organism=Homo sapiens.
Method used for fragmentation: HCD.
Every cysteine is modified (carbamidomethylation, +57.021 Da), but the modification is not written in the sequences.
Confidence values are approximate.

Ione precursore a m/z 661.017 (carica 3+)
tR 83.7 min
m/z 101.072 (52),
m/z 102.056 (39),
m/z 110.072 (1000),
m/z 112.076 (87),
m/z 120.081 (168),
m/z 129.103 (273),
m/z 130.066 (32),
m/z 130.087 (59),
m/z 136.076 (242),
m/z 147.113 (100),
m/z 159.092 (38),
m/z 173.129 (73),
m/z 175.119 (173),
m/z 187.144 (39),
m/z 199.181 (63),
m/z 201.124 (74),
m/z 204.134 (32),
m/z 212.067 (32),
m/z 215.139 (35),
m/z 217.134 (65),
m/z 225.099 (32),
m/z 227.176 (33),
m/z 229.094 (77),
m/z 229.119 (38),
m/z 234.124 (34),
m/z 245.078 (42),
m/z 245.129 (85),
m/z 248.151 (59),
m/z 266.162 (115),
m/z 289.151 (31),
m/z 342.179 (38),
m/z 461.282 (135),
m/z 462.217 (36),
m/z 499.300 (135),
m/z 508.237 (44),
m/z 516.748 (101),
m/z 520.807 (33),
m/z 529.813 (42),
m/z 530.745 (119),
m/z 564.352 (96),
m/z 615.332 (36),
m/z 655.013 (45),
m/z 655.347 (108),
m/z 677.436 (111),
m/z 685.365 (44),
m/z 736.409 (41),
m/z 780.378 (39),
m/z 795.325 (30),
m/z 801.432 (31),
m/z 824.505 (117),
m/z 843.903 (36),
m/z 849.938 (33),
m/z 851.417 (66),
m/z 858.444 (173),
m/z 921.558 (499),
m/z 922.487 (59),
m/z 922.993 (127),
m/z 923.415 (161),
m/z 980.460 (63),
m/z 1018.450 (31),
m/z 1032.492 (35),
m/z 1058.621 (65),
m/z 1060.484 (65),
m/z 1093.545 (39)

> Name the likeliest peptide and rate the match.
HKDELNADHPFIYIIR
Certainty: high

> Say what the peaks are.
175.119: y1
564.352: y4
677.436: y5
824.505: y6
921.558: y7
461.282: y7++
1058.621: y8
529.813: y8++
736.409: y12++
858.444: y14++
922.487: y15++
615.332: y15+++
266.162: b2
923.415: b8
462.217: b8++
1060.484: b9
530.745: b9++
849.938: y14-NH3++
248.151: b2-H2O
1032.492: a9
655.013: p-H2O+++
655.347: p-NH3+++
199.181: internal II-CO
217.134: internal PF-CO
227.176: internal II
245.078: internal DE
245.129: internal PF
102.056: imm(E)
110.072: imm(H)
120.081: imm(F)
136.076: imm(Y)
922.993: y15++ M+1